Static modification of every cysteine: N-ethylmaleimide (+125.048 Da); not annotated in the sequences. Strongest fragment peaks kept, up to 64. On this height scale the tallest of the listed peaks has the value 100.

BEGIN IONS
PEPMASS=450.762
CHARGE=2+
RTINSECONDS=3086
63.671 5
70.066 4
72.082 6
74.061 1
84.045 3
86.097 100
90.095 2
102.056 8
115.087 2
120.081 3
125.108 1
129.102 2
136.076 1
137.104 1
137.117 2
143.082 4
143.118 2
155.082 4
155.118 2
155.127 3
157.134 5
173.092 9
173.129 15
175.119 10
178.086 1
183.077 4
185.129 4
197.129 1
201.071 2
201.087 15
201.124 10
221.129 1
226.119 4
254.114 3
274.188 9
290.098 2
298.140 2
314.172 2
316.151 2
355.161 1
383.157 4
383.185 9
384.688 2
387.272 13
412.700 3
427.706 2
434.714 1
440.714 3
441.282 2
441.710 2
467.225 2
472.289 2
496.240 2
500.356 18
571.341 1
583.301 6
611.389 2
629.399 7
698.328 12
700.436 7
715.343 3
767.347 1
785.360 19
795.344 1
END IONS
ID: EAAELIVR
Assignment confidence: 99%
Alternative assignments: nothing close
Chemical formula: C39H69N11O13
Calculated monoisotopic mass: 899.5076 Da
Matched intensity: 60%
Backbone bonds with an ion: 6 of 7
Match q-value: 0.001
Protein match: Phosphoglucomutase 1 (Pgm1, Q9VUY9)
Protein positions: 68-75
Precursor neutral mass: 899.509 Da
Annotation:
* 72.08 = imm V
* 84.05 = imm E-H2O
* 86.10 = imm L/I
* 102.06 = a1
* 115.09 = AA-CO internal
* 143.08 = AA internal
* 173.09 = a2
* 175.12 = y1
* 183.08 = b2-H2O
* 201.09 = b2
* 254.11 = b3-H2O
* 274.19 = y2
* 314.17 = AEL internal
* 383.16 = b4-H2O
* 387.27 = y3
* 496.24 = b5-H2O
* 500.36 = y4
* 611.39 = y5-H2O
* 629.40 = y5
* 700.44 = y6

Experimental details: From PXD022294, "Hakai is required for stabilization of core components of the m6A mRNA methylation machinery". Sample species: Drosophila melanogaster. Sample conditions: strain: S2R+; material: cells; silac mix: Hakai knockdown (heavy) vs lacZ control knockdown (light), forward. Protein cleavage by trypsin. Spectra from Q Exactive Plus, fragmentation method HCD.